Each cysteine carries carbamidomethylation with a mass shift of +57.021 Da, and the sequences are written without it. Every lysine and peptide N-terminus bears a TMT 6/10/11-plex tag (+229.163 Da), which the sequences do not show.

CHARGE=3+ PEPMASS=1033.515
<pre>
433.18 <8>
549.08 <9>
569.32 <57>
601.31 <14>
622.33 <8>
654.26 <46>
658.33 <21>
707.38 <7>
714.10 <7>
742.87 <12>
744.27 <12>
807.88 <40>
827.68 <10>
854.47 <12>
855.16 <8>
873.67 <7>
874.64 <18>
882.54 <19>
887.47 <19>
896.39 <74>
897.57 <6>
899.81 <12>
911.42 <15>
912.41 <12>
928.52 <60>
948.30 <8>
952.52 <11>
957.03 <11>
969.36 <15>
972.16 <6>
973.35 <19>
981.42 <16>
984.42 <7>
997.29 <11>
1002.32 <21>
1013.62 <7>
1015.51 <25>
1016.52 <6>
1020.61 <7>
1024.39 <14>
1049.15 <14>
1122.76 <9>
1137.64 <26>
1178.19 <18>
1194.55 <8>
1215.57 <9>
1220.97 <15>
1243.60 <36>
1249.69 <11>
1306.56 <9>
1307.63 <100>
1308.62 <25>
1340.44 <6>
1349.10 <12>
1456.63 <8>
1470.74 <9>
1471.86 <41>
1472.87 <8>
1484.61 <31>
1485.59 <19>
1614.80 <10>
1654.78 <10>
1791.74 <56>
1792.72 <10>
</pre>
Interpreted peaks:
| m/z | ion |
|---|---|
| 433.18 | y2 |
| 601.31 | y4 |
| 658.33 | y5 |
| 854.47 | y7 |
| 911.42 | y8 |
| 1024.39 | y9 |
| 1137.64 | y10 |
| 569.32 | y10^2 |
| 1194.55 | y11 |
| 1307.63 | y12 |
| 654.26 | y12^2 |
| 1614.80 | y15 |
| 807.88 | y15^2 |
| 928.52 | y18^2 |
| 1049.15 | y21^2 |
| 1178.19 | y24^2 |
| 1349.10 | y27^2 |
| 899.81 | y27^3 |
| 744.27 | b5 |
| 1002.32 | b8 |
| 1243.60 | b11 |
| 622.33 | b11^2 |
| 707.38 | b13^2 |
| 1484.61 | b14 |
| 1654.78 | b16 |
| 1791.74 | b17 |
| 896.39 | b17^2 |
| 981.42 | b19^2 |
| 1122.76 | b22^2 |
| 1220.97 | b24^2 |
| 1249.69 | b25^2 |
| 984.42 | b8-H2O |
| 1456.63 | a14 |
| 887.47 | b17-H2O^2 or a7 |
| 1308.62 | y12 iso1 |
| 1485.59 | b14 iso1 |
| 1792.72 | b17 iso1 |
Top hit: GDRGENGSP(ox)GAP(ox)GAP(ox)GHP(ox)GP(ox)P(ox)GPVGPAGK
Certainty: moderate
Not ruled out: none

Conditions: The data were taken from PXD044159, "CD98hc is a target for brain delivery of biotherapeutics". Species: Homo sapiens. enzyme=trypsin. Fragmentation: CID; instrument: Orbitrap Fusion. Fragment tolerance: 0.5 m/z.